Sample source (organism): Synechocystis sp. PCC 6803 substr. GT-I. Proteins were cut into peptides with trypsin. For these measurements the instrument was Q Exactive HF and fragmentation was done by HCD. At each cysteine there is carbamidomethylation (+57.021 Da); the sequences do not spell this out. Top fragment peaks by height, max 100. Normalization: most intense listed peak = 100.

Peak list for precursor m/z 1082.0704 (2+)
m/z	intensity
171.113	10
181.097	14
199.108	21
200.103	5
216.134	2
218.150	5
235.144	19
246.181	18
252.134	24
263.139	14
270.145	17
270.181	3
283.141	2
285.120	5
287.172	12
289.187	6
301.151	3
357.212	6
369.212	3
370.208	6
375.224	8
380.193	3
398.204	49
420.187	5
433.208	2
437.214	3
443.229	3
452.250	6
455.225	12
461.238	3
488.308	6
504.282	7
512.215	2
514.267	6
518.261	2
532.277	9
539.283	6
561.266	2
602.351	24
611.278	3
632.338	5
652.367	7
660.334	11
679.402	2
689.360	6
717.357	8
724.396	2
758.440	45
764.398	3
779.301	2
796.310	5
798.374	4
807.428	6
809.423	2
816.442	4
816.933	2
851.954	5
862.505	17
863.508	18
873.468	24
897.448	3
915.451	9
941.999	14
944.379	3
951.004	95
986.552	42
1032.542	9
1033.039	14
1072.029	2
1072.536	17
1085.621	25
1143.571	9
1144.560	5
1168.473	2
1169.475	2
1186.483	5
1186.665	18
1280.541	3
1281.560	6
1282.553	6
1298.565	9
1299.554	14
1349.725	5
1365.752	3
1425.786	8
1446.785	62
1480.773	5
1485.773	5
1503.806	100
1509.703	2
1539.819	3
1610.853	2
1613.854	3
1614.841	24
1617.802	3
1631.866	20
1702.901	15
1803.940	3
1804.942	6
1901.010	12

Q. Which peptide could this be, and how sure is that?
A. VYPTAQGPYTVLDGVNLEVK
Match probability: 0.99

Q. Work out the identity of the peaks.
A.
ion	m/z
y14	1503.806
y18(2+)	951.004
y13	1446.785
int PTAQ	398.204
y7	758.440
y9	986.552
y10	1085.621
y5	602.351
y15-NH3	1614.841
y8	873.468
int PTA-H2O	252.134
int PT	199.108
y15	1631.866
a2	235.144
y2	246.181
y11	1186.665
int PTA	270.145
y16	1702.901
int PT-H2O	181.097
b2	263.139
y19(2+) iso1	1033.039
y18-H2O(2+)	941.999
y18	1901.010
int PTAQG	455.225
b6	660.334
int PT-CO	171.113
y19(2+)	1032.542
b5	532.277
b7	717.357
y3	375.224
a5	504.282
b5-H2O	514.267
y4	488.308
y15-H2O(2+)	807.428
y3-H2O	357.212
a7	689.360
y17 iso1	1804.942
a6	632.338
int AQ	200.103
y12	1349.725
y16(2+)	851.954
y15(2+)	816.442
y15-H2O	1613.854
y17	1803.940
b4	461.238
int TAQ	301.151
b4-H2O	443.229
int YPTA	433.208
int QGP	283.141
Probable co-eluting peptide: EALDDHDFQNIPILSYAAK (2+), giving y2 218.150, y3 289.187, y4 452.250, y5 539.283, y6 652.367, b7 796.310, y8 862.505, b11 1298.565